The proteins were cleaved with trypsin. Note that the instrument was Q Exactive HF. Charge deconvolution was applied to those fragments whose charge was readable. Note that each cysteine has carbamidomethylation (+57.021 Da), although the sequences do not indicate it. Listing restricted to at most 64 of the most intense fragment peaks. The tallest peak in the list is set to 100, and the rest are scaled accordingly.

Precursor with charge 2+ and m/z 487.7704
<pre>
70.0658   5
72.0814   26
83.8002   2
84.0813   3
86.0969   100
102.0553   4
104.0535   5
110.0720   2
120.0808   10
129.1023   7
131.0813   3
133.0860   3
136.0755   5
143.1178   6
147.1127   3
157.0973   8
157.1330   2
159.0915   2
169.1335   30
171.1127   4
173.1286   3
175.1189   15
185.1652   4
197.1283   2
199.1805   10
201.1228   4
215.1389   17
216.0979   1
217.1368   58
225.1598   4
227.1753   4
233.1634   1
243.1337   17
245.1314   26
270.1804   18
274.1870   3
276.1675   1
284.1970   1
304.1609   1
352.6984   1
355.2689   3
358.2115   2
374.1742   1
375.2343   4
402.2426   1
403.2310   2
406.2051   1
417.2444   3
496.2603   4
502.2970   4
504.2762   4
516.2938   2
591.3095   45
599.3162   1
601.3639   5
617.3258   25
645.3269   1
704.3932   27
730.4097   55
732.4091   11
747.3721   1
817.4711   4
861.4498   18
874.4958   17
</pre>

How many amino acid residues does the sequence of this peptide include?
8 residues long.

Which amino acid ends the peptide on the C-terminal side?
R, arginine.

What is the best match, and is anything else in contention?
LEMVVEVR - high

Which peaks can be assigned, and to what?
175.1189: y1, 274.1870: y2, 403.2310: y3, 502.2970: y4, 601.3639: y5, 732.4091: y6, 861.4498: y7, 243.1337: b2, 374.1742: b3, 215.1389: a2, 72.0814: imm V, 86.0969: imm L/I, 102.0553: imm E, 104.0535: imm M

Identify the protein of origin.
Uncharacterized protein (C24_LOCUS7997, A0A5S9WZ03), residues 25 to 32; number of other genes with the same peptide: 4.

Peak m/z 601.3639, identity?
The signal at m/z 601.3639 corresponds to y5, namely the last 5 residues (VVEVR), charge 1+.

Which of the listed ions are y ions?
y1, y2, y3, y4, y5, y6 and y7.